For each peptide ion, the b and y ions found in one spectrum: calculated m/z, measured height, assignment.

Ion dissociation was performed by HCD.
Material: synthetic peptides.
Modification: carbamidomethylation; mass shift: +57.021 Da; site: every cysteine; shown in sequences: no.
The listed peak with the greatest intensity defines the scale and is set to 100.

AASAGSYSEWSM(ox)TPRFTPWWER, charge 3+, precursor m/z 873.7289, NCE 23
"143.081","3.5" <b2>;
"175.119","0.8" <y1>;
"230.114","5.4" <b3>;
"301.151","2.9" <b4>;
"358.172","2.5" <b5>;
"445.204","2.4" <b6>;
"608.267","2.3" <b7>;
"637.825","2.5" <y9(2+)>;
"688.349","2.9" <y10(2+)>;
"695.299","1.5" <b8>;
"761.867","2.7" <y11(2+)>;
"773.373","1.3" <y5>;
"805.383","8.8" <y12(2+)>;
"874.421","100.0" <y6>;
"898.422","16.7" <y13(2+)>;
"962.944","10.8" <y14(2+)>;
"1006.460","33.3" <y15(2+)>;
"1087.991","19.7" <y16(2+)>;
"1131.507","16.0" <y17(2+)>;
"1160.018","38.5" <y18(2+)>;
"1177.590","0.9" <y8>;
"1195.537","9.2" <y19(2+)>;
"1239.053","8.2" <y20(2+)>

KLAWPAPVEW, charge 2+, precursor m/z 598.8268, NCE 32
"205.097","100.0" <y1>;
"242.186","4.3" <b2>;
"298.681","6.4" <b5(2+)>;
"313.223","9.1" <b3>;
"334.140","13.7" <y2>;
"334.200","7.3" <b6(2+)>;
"382.726","9.9" <b7(2+)>;
"499.303","42.7" <b4>;
"530.261","35.2" <y4>;
"596.355","5.2" <b5>;
"601.298","3.9" <y5>;
"667.393","77.6" <b6>;
"698.351","18.0" <y6>;
"764.445","7.4" <b7>;
"863.514","73.9" <b8>;
"884.430","5.1" <y7>;
"992.556","69.8" <b9>

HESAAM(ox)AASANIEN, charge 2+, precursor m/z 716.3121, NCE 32
"133.061","33.6" <y1>;
"262.103","28.2" <y2>;
"267.109","21.2" <b2>;
"354.141","4.7" <b3>;
"357.647","50.0" <b7(2+)>;
"375.187","9.0" <y3>;
"393.166","51.0" <b8(2+)>;
"425.178","6.0" <b4>;
"436.682","31.6" <b9(2+)>;
"472.201","7.3" <b10(2+)>;
"496.215","17.2" <b5>;
"529.222","13.0" <b11(2+)>;
"585.764","61.1" <b12(2+)>;
"643.250","37.0" <b6>;
"650.285","8.4" <b13(2+)>;
"714.288","46.6" <b7>;
"785.325","74.5" <b8>;
"872.357","23.2" <b9>;
"943.394","23.2" <b10>;
"1057.437","100.0" <b11>;
"1170.521","28.8" <b12>;
"1299.563","6.1" <b13>